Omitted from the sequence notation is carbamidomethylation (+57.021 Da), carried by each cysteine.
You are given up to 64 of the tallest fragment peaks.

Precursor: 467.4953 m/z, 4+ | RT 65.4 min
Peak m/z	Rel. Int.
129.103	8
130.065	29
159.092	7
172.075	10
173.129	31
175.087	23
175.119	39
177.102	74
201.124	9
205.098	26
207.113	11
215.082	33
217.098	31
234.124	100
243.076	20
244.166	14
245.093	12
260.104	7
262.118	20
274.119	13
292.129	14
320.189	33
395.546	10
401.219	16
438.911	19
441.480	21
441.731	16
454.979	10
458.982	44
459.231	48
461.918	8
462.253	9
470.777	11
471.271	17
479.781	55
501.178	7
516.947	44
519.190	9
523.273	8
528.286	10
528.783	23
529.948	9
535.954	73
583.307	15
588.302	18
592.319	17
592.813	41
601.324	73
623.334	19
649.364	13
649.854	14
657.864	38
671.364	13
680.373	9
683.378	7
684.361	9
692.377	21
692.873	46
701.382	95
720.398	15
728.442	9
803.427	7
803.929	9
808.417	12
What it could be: {"NFGFSLQDALSRARER": "90%"}
Modifications: none | Calculated monoisotopic mass: 1865.9496 Da | Precursor error: +1.3 ppm | Share of listed intensity explained: 64% | Bond coverage: 7 of 15 | Protein: Mediator of DNA damage checkpoint protein 1 (MDC1, Q14676) | Protein's organism: Homo sapiens | Residues whose order the peaks leave open: N1-F2, Q7-D8, A9-E15
Peak annotations: 173.129 int(SL-CO); 175.119 y(1)+; 177.102 int(FG-CO); 201.124 int(SL); 205.098 int(FG); 234.124 a(2)+; 245.093 b(2)-NH3+; 262.118 b(2)+; 274.119 int(GFS-H2O); 292.129 int(GFS); 320.189 y(8)+++; 401.219 y(10)+++; 438.911 y(11)+++; 470.777 y(8)-H2O++; 471.271 y(8)-NH3++; 479.781 y(8)++; 516.947 y(13)+++; 528.286 y(9)-H2O++; 528.783 y(9)-NH3++; 535.954 y(14)+++; 592.319 y(10)-H2O++; 592.813 y(10)-NH3++; 601.324 y(10)++; 657.864 y(11)++; 692.377 y(12)-H2O++; 692.873 y(12)-NH3++; 701.382 y(12)++; 803.427 y(14)++; 803.929 y(14)++ isotope

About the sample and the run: Source organism: Homo sapiens. Sample details: strain: U2OS; treatment: hydroxyurea; time: 24 h; extract: His10-SUMO-2 conjugate purification (denaturing). The digestion used trypsin. Method used for fragmentation: HCD.